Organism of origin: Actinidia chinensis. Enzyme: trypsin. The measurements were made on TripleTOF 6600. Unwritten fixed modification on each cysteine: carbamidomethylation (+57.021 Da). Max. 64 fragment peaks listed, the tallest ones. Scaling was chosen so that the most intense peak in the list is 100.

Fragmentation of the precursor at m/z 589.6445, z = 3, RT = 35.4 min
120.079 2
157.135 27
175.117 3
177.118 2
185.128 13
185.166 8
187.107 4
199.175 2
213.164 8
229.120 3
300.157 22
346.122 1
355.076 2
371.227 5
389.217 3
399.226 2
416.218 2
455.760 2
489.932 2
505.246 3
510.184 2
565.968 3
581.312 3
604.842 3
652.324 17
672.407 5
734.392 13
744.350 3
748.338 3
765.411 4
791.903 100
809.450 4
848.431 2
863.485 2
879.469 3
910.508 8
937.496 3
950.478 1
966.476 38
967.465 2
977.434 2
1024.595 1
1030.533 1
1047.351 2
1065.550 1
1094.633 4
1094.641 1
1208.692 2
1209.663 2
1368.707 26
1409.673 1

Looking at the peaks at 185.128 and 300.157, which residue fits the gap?
Gap: 115.029 | Match: aspartate (D) | Residue mass: 115.027

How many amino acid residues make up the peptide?
Peptide length = 16 residues.

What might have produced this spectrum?
ALDVCNAITHGVELVR
Assignment confidence: 99%
Alternative assignments: none found

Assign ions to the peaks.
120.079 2 unassigned
157.135 27 a2
175.117 3 y1
177.118 2 unassigned
185.128 13 b2
185.166 8 unassigned
187.107 4 unassigned
199.175 2 unassigned
213.164 8 unassigned
229.120 3 internal LD
300.157 22 b3
346.122 1 unassigned
355.076 2 unassigned
371.227 5 a4
389.217 3 unassigned
399.226 2 b4
416.218 2 unassigned
455.760 2 y8²⁺
489.932 2 y13³⁺
505.246 3 unassigned
510.184 2 unassigned
565.968 3 y15³⁺
581.312 3 unassigned
604.842 3 y11²⁺
652.324 17 unassigned
672.407 5 y6
734.392 13 y13²⁺
744.350 3 unassigned
748.338 3 unassigned
765.411 4 unassigned
791.903 100 y14²⁺
809.450 4 y7
848.431 2 y15²⁺
863.485 2 unassigned
879.469 3 unassigned
910.508 8 y8
937.496 3 unassigned
950.478 1 unassigned
966.476 38 unassigned
967.465 2 unassigned
977.434 2 unassigned
1024.595 1 unassigned
1030.533 1 unassigned
1047.351 2 unassigned
1065.550 1 unassigned
1094.633 4 y10
1094.641 1 unassigned
1208.692 2 y11
1209.663 2 unassigned
1368.707 26 y12
1409.673 1 unassigned